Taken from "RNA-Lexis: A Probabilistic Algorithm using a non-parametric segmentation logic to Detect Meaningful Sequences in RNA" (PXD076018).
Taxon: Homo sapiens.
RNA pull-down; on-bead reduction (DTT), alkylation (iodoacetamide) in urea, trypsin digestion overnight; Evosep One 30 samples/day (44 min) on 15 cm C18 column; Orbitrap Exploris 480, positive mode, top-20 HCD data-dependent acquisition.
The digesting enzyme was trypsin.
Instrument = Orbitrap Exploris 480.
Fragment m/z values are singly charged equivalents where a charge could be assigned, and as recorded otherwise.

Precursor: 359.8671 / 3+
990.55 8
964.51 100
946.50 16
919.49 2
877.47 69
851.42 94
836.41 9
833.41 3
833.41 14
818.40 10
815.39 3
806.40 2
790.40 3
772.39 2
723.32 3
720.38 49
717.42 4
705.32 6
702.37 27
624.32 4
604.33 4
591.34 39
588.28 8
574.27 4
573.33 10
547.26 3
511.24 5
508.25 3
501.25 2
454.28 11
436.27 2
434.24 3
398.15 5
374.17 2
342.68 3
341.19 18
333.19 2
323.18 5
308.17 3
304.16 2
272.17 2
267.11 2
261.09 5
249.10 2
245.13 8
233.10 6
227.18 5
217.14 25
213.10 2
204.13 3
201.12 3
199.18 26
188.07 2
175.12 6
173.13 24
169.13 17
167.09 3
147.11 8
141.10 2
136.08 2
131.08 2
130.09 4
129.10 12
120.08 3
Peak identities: 147.11 [y1]; 341.19 [y2]; 454.28 [y3]; 591.34 [y4]; 720.38 [y5]; 851.42 [y6]; 964.51 [y7]; 227.18 [b2]; 624.32 [b5]; 129.10 [y1-H2O]; 130.09 [y1-NH3]; 323.18 [y2-H2O]; 436.27 [y3-H2O]; 573.33 [y4-H2O]; 702.37 [y5-H2O]; 833.41 [y6-H2O]; 946.50 [y7-H2O]; 199.18 [a2]; 217.14 [int. LM-CO]; 233.10 [int. ME-CO]; 245.13 [int. LM]; 249.10 [int. EH-H2O]; 261.09 [int. ME]; 267.11 [int. EH]; 308.17 [int. IH(+57.02)]; 374.17 [int. LME]; 398.15 [int. MEH]; 511.24 [int. LMEH]; 574.27 [int. EHIH(+57.02)]
Peptide: ILMEHIH(+57.02)K
Probability correct: 75%
Measured neutral mass: 1076.579 Da